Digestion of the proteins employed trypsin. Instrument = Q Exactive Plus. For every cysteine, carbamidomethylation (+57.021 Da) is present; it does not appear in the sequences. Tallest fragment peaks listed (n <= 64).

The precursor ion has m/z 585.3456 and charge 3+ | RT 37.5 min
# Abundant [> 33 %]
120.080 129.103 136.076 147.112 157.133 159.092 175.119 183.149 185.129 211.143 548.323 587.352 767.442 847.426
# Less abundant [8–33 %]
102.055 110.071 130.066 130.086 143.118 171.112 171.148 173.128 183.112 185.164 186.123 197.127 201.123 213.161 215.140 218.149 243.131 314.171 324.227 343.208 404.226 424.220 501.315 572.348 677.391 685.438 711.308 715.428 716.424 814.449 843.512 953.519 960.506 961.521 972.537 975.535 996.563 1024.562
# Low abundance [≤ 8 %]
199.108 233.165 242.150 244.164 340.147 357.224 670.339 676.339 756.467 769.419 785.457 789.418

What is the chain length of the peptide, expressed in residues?
Number of residues: 17.

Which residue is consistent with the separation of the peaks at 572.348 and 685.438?
A residue mass of 113.084, that of leucine or isoleucine (L/I), matches the observed gap of 113.090.

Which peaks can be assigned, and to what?
175.119 = y1 +R | 501.315 = y4 +QVV | 572.348 = y5 +A | 685.438 = y6 +I | 756.467 = y7 +A | 843.512 = y8 +S | 972.537 = y9 +E | 785.457 = y15²⁺ | 185.129 = b2 +AI | 314.171 = b3 +E | 157.133 = a2 | 102.055 = immonium E

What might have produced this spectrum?
AIELVAGKESAIAQVVR
Reliability: 0.99